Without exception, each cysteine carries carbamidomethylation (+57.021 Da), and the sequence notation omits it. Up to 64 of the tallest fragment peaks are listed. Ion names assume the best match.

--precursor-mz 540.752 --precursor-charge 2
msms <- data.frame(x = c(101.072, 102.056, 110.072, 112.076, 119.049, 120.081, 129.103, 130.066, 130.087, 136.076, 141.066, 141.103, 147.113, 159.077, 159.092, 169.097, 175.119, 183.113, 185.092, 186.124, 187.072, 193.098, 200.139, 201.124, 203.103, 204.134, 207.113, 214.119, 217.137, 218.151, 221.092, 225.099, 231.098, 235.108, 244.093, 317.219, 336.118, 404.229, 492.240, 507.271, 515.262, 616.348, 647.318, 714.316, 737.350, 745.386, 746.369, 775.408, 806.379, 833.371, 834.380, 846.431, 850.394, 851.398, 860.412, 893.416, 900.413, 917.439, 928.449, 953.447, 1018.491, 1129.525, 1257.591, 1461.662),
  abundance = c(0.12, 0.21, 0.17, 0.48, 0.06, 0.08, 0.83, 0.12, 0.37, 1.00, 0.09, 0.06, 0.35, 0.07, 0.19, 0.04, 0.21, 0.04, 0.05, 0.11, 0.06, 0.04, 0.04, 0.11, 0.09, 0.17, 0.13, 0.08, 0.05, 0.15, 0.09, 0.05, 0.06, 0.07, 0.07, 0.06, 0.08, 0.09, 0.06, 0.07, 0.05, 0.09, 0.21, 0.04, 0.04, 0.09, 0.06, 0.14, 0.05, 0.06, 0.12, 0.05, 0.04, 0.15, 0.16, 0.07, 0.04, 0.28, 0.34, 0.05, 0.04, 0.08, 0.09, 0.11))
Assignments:
147.113 → y1 +K
204.134 → y2 +G
317.219 → y3 +I
616.348 → y6 +GNQ
745.386 → y7 +E
860.412 → y8 +D
917.439 → y9 +G
221.092 → b2 +YG
336.118 → b3 +D
129.103 → y1-H2O
130.087 → y1-NH3
186.124 → y2-H2O
900.413 → y9-NH3
193.098 → a2
101.072 → immonium Q
102.056 → immonium E
136.076 → immonium Y
Assignment: YGDEGNQIGK
Reliability: 99%
Mods: none; Formula: C45H69N13O18; Protein match: Dynein heavy chain, putative (Tb11.01.0390, Q384K3); Location: 1825-1834; Organism: Trypanosoma brucei; Observed mass: 1079.489 Da; Order taken from the database: G5-Q7

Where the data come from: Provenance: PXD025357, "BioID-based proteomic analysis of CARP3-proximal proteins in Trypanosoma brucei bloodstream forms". Sampled organism(s): Trypanosoma brucei. Conditions of this sample: material: cells; time: bloodstream form. Proteolysis: trypsin. Instrument | Q Exactive. Fragments with a clear isotope pattern were recalculated as singly charged ions.